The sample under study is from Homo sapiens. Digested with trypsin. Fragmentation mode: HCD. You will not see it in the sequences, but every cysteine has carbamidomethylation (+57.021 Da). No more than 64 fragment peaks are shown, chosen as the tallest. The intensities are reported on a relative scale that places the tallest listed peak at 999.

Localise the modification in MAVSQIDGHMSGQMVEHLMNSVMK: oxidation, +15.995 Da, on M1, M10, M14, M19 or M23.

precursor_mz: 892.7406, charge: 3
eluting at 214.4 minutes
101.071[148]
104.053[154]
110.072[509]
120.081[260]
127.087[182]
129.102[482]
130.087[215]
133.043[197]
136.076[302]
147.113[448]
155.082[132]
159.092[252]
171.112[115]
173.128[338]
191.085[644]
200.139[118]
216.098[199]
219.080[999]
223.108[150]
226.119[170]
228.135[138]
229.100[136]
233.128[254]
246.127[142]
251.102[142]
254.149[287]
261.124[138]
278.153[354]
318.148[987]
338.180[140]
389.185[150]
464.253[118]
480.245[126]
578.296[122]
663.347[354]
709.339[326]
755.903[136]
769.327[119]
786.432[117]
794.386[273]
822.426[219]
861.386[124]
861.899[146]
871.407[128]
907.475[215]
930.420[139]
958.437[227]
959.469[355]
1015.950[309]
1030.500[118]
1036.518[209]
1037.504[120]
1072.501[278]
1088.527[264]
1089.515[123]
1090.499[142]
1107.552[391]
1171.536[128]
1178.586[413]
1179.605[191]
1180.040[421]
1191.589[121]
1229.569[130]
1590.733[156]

When tested against b(2) at 219.080, b(3) at 318.148 and y(21)^2+ at 1180.040, the placement at M1 holds and the placement at M10 does not. Looking at b(2) at 219.080, b(3) at 318.148 and y(21)^2+ at 1180.040, the match is with M1, not with M14. It is M1, and not M19, that fits b(2) at 219.080, b(3) at 318.148 and y(21)^2+ at 1180.040. M1 is the modified position, so the peptide reads M(+15.99)AVSQIDGHMSGQMVEHLMNSVMK.

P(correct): 99%
Annotated peaks:
* 147.113 = y(1)
* 278.153 = y(2)
* 464.253 = y(4)
* 578.296 = y(5)
* 709.339 = y(6)
* 822.426 = y(7)
* 480.245 = y(8)^2+
* 1088.527 = y(9)
* 1590.733 = y(14)
* 861.386 = y(15)^2+
* 958.437 = y(17)^2+
* 1015.950 = y(18)^2+
* 1072.501 = y(19)^2+
* 1180.040 = y(21)^2+
* 1229.569 = y(22)^2+
* 219.080 = b(2)
* 318.148 = b(3)
* 129.102 = y(1)-H2O
* 130.087 = y(1)-NH3
* 261.124 = y(2)-NH3
* 1171.536 = y(21)-NH3^2+
* 155.082 = b(2)-CH4SO
* 254.149 = b(3)-CH4SO
* 191.085 = a(2)
* 871.407 = precursor-CH4SO^3+
* 171.112 = internal AV
* 216.098 = internal SQ
* 101.071 = Q immonium
* 104.053 = M immonium
* 110.072 = H immonium